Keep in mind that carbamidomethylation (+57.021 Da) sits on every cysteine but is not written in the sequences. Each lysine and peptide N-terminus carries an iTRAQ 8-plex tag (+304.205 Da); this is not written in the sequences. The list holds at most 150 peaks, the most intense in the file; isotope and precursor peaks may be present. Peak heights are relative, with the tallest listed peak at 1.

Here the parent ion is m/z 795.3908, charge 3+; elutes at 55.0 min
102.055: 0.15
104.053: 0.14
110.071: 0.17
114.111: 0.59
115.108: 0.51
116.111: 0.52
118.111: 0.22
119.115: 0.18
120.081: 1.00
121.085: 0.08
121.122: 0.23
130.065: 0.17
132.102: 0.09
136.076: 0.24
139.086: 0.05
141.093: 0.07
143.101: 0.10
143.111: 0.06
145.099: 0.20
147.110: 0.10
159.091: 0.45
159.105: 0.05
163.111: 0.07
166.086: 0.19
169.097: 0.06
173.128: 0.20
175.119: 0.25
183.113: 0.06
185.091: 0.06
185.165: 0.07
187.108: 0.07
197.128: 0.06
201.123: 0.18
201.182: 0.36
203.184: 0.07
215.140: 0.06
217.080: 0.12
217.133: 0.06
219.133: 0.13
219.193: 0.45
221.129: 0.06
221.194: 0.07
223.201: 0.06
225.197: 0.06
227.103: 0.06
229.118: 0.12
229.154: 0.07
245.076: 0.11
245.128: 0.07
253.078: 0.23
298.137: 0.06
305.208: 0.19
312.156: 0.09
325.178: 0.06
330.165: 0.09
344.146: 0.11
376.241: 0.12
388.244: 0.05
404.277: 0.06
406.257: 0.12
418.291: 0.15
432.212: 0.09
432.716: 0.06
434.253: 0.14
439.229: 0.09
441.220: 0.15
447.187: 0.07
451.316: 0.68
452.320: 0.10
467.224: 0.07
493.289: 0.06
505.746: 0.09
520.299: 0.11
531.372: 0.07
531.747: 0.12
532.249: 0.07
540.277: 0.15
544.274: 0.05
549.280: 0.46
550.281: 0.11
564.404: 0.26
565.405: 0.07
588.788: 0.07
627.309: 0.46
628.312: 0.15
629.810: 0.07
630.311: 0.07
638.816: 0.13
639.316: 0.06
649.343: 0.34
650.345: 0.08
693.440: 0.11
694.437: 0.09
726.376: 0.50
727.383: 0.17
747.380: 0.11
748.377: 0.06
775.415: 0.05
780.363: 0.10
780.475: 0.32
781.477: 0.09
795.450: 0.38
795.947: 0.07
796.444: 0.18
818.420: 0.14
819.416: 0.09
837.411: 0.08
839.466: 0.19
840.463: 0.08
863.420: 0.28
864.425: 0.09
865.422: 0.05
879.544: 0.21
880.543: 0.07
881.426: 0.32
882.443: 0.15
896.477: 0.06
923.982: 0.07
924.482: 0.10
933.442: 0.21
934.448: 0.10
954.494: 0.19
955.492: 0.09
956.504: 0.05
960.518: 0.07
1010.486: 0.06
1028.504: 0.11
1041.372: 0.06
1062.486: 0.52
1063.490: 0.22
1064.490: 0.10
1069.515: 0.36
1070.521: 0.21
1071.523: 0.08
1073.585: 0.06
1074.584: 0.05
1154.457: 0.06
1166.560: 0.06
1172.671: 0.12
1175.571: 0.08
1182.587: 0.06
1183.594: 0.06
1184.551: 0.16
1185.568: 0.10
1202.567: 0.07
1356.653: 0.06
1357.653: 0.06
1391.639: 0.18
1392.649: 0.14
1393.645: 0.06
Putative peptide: TNEMTFSSIDDIVSTYTR
Match confidence: 99%
Modifications: only the fixed ones
Formula: C95[13C]7H162N25[15N]O37S
Calculated monoisotopic mass: 2383.1520 Da
Share of listed intensity explained: 35%
Bonds covered: 14 of 17
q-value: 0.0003
Protein's organism: Penaeus vannamei
Measured neutral mass: 2383.151 Da
Stretches of unproven order: M4-T5, Y16-T17
Annotation: 102.055 -> imm(E); 104.053 -> imm(M); 114.111 -> tag reporter; 115.108 -> tag reporter; 116.111 -> tag reporter; 118.111 -> tag reporter; 119.115 -> tag reporter; 121.122 -> tag reporter; 136.076 -> imm(Y); 175.119 -> y1; 344.146 -> int(IDD); 406.257 -> b1; 439.229 -> y3; 520.299 -> b2; 540.277 -> y4; 627.309 -> y5; 628.312 -> y5+i; 649.343 -> b3; 650.345 -> b3+i; 726.376 -> y6; 727.383 -> y6+i; 839.466 -> y7; 840.463 -> y7+i; 863.420 -> b5-18; 864.425 -> b5-18+i; 865.422 -> b5-18+2i; 881.426 -> b5; 954.494 -> y8; 955.492 -> y8+i; 956.504 -> y8+2i; 1010.486 -> b6-18; 1028.504 -> b6; 1069.515 -> y9; 1070.521 -> y9+i; 1071.523 -> y9+2i; 1182.587 -> y10; 1183.594 -> y10+i; 1184.551 -> b8-18; 1202.567 -> b8; 1356.653 -> y12; 1357.653 -> y12+i

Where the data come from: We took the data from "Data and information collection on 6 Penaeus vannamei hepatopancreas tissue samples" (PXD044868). Biological source: Penaeus vannamei. Conditions of this sample: material: hepatopancreas; treatment: white spot syndrome virus infection; time: 12 h post infection. Proteins were cut into peptides with trypsin. Instrument for these spectra: Q Exactive HF.